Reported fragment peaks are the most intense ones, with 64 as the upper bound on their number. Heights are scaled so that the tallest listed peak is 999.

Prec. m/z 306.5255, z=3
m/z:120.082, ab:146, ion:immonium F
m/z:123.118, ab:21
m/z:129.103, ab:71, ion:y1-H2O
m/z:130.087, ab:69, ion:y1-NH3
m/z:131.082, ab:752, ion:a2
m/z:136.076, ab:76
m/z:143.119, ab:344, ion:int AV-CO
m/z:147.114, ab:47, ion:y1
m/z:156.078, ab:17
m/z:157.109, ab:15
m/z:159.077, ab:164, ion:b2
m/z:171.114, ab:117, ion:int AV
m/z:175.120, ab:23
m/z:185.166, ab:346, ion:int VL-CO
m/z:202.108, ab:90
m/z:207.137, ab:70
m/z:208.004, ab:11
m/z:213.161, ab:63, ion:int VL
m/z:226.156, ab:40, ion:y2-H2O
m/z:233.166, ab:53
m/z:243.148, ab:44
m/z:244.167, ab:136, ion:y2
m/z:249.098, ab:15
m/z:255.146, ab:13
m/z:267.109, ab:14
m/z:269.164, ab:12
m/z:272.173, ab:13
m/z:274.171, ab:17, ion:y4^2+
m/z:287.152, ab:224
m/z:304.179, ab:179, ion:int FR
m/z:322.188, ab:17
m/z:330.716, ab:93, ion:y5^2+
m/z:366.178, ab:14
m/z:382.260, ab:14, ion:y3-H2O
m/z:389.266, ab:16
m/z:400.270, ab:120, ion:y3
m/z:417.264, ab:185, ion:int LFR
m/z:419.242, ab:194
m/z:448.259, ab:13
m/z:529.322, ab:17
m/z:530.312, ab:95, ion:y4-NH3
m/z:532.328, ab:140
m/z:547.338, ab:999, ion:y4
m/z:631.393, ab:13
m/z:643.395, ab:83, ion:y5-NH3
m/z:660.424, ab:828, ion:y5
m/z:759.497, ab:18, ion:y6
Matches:
1) SAVLFRPK | secure
Chemical formula: C43H72N12O10
Calculated monoisotopic mass: 916.5494 Da
Intensity explained: 81%

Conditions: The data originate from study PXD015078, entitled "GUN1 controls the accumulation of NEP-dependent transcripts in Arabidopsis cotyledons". This sample is of Arabidopsis thaliana origin. Sample conditions: strain: Col-0; genotype: wild type; material: seedlings (cotyledons); treatment: lincomycin; time: 6 days after sowing; extract: soluble protein fraction. Proteins were subjected to digestion with trypsin. MS/MS acquired on Q Exactive.